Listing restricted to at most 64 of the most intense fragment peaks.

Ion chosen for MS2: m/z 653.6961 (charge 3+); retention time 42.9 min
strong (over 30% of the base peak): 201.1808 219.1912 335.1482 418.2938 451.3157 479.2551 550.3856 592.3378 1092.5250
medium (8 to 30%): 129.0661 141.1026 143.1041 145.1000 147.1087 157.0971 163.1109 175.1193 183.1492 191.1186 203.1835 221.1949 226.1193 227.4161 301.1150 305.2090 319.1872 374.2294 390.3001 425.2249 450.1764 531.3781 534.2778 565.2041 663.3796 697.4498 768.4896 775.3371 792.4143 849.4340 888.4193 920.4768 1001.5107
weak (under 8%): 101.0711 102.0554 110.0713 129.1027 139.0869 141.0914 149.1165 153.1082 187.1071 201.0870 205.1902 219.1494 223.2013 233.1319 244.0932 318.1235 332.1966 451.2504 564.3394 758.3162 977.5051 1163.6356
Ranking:
1. [iTRAQ8plex]-C[Propionamide]LAEGAGDVAFVK[iTRAQ8plex] (90%)
PTMs: an iTRAQ 8-plex tag on the N-terminus, propionamide on C1 and an iTRAQ 8-plex tag on K13
Elemental formula: C73[13C]14H143N21[15N]2O25S
Explained intensity: 33%
Backbone bonds with an ion: 12 of 12
Marked peaks: 451.3157 y1; 1092.5250 b8; 592.3378 b2; 479.2551 b1; 550.3856 y2; 792.4143 b4; 663.3796 b3; 305.2090 tag ion; 849.4340 b5; 697.4498 y3; 768.4896 y4; 301.1150 GAGD internal; 920.4768 b6; 102.0554 E immonium; 977.5051 b7; 564.3394 a2; 244.0932 AGD internal

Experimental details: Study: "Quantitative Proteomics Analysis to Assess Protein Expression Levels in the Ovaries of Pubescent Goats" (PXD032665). The specimen is from Capra hircus. Recorded for this sample: strain: Anhui white goat; material: ovary; itraq mix: prepubertal and pubertal ovaries. Proteins were cut into peptides with trypsin. The instrument used was Q Exactive HF.